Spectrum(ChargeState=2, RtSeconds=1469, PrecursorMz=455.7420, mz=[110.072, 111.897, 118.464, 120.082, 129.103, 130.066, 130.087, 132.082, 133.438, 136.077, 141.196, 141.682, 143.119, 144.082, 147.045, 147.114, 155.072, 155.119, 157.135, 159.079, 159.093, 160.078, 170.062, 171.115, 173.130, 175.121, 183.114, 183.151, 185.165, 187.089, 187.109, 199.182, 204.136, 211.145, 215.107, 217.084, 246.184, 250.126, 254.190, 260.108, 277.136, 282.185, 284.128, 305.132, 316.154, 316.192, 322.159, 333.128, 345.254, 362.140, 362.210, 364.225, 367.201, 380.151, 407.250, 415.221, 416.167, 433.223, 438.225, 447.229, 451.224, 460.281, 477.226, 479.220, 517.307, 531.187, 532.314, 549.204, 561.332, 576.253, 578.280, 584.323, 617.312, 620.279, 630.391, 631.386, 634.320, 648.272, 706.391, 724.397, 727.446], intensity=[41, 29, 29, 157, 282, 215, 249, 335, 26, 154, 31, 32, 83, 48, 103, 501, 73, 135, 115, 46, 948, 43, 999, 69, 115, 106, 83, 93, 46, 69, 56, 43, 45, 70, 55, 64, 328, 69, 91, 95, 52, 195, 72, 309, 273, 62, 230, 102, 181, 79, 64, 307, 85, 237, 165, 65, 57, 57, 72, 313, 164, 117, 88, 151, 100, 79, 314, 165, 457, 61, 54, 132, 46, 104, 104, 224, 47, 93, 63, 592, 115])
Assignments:
147.114: y1 +K
246.184: y2 +V
345.254: y3 +V
460.281: y4 +D
561.332: y5 +T
724.397: y6 +Y
129.103: y1-H2O
130.087: y1-NH3
706.391: y6-H2O
322.159: a2
447.229: parent-NH3++
316.154: internal-TDV
362.140: internal-YTD-H2O
380.151: internal-YTD
415.221: internal-TDVV
479.220: internal-YTDV
136.077: immonium Y
159.093: immonium W
ID: WYTDVVK (secure)
Mods: none
Formula: C44H63N9O12
Intensity explained: 42%
Cleavages seen: 6 of 6
Order taken from the database: none

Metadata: Digestion was done with trypsin. Fragmentation by HCD; spectra measured on Orbitrap Fusion.